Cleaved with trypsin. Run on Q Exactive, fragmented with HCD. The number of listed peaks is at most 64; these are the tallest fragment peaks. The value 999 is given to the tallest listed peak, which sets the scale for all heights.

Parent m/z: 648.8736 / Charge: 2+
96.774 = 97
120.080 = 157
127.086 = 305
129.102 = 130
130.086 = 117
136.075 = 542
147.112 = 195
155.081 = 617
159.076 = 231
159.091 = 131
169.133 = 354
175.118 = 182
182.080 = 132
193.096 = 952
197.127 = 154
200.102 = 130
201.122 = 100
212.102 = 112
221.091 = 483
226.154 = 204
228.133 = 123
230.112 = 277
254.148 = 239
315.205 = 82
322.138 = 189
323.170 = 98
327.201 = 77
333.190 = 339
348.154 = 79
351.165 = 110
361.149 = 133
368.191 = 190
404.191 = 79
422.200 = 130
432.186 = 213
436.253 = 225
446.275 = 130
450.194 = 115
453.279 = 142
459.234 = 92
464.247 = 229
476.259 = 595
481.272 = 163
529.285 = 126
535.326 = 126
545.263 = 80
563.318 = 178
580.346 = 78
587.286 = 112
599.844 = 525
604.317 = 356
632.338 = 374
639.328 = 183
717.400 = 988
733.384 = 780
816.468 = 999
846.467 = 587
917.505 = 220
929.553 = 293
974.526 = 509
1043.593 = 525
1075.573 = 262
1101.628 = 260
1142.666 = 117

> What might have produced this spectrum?
GPVNLVIQPGFR - confident

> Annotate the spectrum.
816.468 -> y7, 717.400 -> y6, 155.081 -> b2, 476.259 -> y4, 1043.593 -> y9, 604.317 -> y5, 127.086 -> a2, 929.553 -> y8, 254.148 -> b3, 464.247 -> b5-17, 226.154 -> a3, 368.191 -> b4, 175.118 -> y1, 563.318 -> b6-17, 481.272 -> b5, 120.080 -> imm(F), 453.279 -> a5, 1142.666 -> y10, 587.286 -> y5-17, 351.165 -> b4-17, 459.234 -> y4-17, 580.346 -> b6, 327.201 -> VNL internal

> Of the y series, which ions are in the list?
y1, y4, y5, y6, y7, y8, y9 and y10.

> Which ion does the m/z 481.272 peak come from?
The peak at m/z 481.272 belongs to b5, i.e. the first 5 residues (GPVNL), charge 1+.

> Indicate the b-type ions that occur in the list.
b2, b3, b4, b5 and b6.